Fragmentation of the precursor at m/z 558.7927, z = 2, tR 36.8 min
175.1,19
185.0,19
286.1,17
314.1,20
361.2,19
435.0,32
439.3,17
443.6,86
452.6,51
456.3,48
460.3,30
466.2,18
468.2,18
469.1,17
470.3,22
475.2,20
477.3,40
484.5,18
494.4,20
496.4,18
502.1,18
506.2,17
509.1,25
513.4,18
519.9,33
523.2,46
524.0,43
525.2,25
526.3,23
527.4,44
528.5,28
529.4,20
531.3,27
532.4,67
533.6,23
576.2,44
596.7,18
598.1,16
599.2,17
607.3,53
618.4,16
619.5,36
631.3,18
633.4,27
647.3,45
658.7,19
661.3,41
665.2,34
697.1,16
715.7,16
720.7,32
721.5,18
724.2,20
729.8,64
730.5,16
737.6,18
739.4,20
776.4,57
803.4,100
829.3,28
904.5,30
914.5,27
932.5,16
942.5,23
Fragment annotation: y7 at 803.4; y4 at 456.3; b5 at 661.3; y5 at 619.5; b7 at 829.3; y8-H2O or a8 at 914.5; b8 at 942.5; b2 at 314.1; b1 at 185.0; y1 at 175.1; y4-NH3 at 439.3; a2 at 286.1; y8 at 932.5
Best hit: [Formyl]-REPSYPALR
P(correct): 0.75
Competing matches: n/a

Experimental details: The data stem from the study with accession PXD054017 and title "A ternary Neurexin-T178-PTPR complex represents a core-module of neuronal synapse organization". The study covers Mus musculus and Rattus norvegicus. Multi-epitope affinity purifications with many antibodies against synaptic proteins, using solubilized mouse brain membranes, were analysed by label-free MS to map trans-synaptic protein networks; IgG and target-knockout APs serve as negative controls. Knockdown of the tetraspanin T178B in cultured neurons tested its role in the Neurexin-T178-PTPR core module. Conditions of this sample: material: brain membrane fraction; treatment: affinity purification with anti-RTN4R; method: Orbitrap Elite, CID top10. The protease used was trypsin. Fragment masses are of low resolution, good to about 0.5 m/z.